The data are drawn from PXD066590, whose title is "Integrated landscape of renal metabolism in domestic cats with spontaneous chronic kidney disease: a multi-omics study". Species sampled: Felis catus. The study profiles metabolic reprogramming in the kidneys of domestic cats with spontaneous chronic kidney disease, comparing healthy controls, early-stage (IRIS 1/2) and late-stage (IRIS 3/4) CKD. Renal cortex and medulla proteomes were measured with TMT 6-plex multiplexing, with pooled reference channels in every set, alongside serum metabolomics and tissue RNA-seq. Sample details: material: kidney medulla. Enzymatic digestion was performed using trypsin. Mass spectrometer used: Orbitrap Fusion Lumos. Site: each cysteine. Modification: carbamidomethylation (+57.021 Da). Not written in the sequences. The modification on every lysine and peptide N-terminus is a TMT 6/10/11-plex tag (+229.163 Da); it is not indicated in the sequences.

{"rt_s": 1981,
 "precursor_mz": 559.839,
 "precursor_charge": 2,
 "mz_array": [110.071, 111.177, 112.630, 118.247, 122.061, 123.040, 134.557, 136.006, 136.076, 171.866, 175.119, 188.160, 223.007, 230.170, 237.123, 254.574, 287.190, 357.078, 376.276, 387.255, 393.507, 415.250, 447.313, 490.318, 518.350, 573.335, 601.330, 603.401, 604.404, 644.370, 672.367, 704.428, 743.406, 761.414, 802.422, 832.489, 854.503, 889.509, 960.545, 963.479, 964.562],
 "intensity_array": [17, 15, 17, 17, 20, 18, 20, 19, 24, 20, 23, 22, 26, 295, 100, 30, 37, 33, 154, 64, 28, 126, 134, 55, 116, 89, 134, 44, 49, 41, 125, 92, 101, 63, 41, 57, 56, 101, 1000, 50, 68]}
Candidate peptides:
1. GGAWAAK: 0.99
PTMs: only the fixed ones; Formula: C46[13C]8H85N11[15N]2O12; Cleavages seen: 5 of 6; Precursor neutral mass: 1117.663 Da; Stretches of unproven order: G2-A3
Peak labels:
* 230.170 = tag ion
* 287.190 = b(1)
* 376.276 = y(1)
* 387.255 = a(3)
* 415.250 = b(3)
* 447.313 = y(2)
* 518.350 = y(3)
* 573.335 = a(4)
* 601.330 = b(4)
* 644.370 = a(5)
* 672.367 = b(5)
* 704.428 = y(4)
* 743.406 = b(6)
* 832.489 = y(6)